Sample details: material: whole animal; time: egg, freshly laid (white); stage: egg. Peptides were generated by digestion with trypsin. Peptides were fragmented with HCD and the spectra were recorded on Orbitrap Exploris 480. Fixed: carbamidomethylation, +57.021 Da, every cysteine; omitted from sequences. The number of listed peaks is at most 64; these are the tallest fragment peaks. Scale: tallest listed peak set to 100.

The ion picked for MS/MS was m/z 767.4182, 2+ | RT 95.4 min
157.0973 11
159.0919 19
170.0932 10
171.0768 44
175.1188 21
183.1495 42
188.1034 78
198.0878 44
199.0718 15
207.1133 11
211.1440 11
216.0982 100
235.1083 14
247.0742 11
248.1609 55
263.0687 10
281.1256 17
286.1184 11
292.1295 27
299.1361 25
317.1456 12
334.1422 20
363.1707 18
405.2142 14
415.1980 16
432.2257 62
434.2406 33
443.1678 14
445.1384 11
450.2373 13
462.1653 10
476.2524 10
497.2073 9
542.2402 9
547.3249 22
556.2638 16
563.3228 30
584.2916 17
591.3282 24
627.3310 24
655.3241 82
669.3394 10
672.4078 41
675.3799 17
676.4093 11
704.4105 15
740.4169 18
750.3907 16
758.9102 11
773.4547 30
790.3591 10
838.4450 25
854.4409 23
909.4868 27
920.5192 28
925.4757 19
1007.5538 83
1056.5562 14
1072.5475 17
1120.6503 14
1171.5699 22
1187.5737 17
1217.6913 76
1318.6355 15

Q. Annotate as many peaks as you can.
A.
175.1188,y1
188.1034,a2
198.0878,b2-H2O
199.0718,b2-NH3
216.0982,b2
299.1361,b3-H2O
317.1456,b3
672.4078,y6
758.9102,parent-NH3++
773.4547,y7
920.5192,y8
1007.5538,y9
1120.6503,y10
1217.6913,y11

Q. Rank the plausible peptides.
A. QSTPISFTPTSVLR
Match confidence: 0.99
Close rivals: none in contention
Further peaks fit a co-eluting peptide: NTM[Oxidation]DFAYQLWTK, 2+, precursor 767.36. Ions: y2 248.1609, y3 434.2406, y4 547.3249, y5 675.3799, y6 838.4450, y7 909.4868, y8 1056.5562